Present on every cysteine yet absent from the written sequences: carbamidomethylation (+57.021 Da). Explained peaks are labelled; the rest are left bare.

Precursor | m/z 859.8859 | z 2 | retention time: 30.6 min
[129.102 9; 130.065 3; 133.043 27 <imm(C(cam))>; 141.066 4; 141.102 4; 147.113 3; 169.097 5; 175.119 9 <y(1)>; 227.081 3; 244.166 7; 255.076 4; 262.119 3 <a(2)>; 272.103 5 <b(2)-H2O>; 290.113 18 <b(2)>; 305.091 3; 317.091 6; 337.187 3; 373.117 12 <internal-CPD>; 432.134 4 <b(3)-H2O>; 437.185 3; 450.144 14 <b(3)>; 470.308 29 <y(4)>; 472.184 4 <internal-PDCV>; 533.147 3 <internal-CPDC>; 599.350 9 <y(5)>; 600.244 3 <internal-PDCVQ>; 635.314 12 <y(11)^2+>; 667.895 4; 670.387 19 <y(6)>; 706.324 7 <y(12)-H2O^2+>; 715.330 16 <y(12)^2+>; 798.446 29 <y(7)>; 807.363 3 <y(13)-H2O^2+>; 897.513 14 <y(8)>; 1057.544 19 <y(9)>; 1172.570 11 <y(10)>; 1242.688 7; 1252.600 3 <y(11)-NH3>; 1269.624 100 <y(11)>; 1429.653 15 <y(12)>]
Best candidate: SW(ox)CPDCVQAEPVVR - moderate, 75%; or other - very low, 25%
Precursor neutral mass: 1717.757 Da

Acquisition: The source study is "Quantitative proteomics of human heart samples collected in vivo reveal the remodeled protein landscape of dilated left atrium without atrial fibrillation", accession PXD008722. The sample is from Homo sapiens. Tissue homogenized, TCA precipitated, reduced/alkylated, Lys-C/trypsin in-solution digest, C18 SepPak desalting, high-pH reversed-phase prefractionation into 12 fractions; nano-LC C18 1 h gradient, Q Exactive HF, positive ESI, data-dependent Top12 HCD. Conditions of this sample: material: right atrium biopsy; clinical group: mitral valve regurgitation; fraction: 7. The peptides come from proteins digested with trypsin. The fragments were produced by HCD.